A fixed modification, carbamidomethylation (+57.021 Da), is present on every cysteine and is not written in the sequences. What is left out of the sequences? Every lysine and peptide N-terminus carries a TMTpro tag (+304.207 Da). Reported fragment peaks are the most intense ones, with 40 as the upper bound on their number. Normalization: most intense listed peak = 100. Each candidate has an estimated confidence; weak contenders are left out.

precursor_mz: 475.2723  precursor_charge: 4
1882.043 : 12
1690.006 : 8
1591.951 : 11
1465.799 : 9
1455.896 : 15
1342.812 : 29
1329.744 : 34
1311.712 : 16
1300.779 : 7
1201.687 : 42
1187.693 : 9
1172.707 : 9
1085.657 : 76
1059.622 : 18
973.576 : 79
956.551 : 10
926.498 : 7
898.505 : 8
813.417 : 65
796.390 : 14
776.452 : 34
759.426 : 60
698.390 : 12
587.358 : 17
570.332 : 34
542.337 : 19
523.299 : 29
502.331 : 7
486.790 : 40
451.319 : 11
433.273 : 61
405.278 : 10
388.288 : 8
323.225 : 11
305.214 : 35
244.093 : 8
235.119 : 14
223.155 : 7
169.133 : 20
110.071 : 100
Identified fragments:
523.30  y5
776.45  y7 +PR
486.79  y9^2+ +PV
1085.66  y10 +I
1465.80  y13 +HQD
433.27  b1 +Q
570.33  b2 +H
698.39  b3 +Q
813.42  b4 +D
926.50  b5 +I
759.43  y7-NH3
1311.71  y12-NH3
796.39  b4-NH3
405.28  a1
542.34  a2
898.51  a5
244.09  int(QD)
110.07  imm. H
305.21  whole tag
Sequence: QHQDIPVPRPPGPR, 99%
Modifications: only the fixed ones
Calculated mass: 1897.0607 Da
Mass error: -0.3 ppm
Share of listed intensity explained: 63%
Measured neutral mass: 1897.060 Da

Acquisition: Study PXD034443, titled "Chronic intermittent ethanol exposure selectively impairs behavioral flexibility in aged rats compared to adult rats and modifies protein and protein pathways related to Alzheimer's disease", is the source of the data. The biological source of the sample is Rattus norvegicus. The sample: material: hippocampus; time: young adult (8 weeks old at start); tmt mix: ethanol gavage and water gavage rats; fraction: 24. enzyme=trypsin. Measurements were performed with Q Exactive HF as the instrument.